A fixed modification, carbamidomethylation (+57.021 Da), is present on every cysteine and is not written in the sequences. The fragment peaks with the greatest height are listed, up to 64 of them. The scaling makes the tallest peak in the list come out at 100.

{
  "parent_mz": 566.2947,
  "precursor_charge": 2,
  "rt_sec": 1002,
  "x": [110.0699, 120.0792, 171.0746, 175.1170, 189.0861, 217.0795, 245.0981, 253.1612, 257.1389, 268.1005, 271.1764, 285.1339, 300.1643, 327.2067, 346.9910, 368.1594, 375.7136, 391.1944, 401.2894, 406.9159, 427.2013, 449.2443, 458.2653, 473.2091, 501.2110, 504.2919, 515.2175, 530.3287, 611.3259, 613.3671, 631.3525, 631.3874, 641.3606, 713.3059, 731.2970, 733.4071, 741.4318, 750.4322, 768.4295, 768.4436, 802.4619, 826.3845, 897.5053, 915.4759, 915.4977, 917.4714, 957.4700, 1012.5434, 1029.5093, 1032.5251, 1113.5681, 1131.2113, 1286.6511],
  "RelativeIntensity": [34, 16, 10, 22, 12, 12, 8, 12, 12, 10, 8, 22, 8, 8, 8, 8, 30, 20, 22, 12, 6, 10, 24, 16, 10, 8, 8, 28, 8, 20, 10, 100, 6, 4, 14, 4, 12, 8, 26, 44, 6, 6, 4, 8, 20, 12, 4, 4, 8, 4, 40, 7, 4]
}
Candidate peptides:
  TDFHTEILR | 99%
Precursor error: +2.5 ppm | Cleavages seen: 6 of 8 | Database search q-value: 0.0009 | Observed mass: 1130.575 Da | Order not fixed by the main ion series: T1-D2
Fragment matches:
175.12,y1
401.29,y3
530.33,y4
631.39,y5
768.43,y6
915.50,y7
217.08,b2
501.21,b4
731.30,b6
957.47,b8
271.18,y2-NH3
613.37,y5-H2O
750.43,y6-H2O
375.71,y6-H2O²⁺
897.51,y7-H2O
449.24,y7-H2O²⁺
826.38,b7-H2O
189.09,a2
257.14,internal FH-CO
285.13,internal FH
110.07,H immonium
120.08,F immonium

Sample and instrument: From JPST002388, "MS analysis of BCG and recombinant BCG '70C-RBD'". Experimental condition: organism: Mycobacterium bovis BCG; medium: Sauton medium; extract: SDS-PAGE gel band, in-gel trypsin digest. Protease used: trypsin. Acquisition was done on TripleTOF 5600.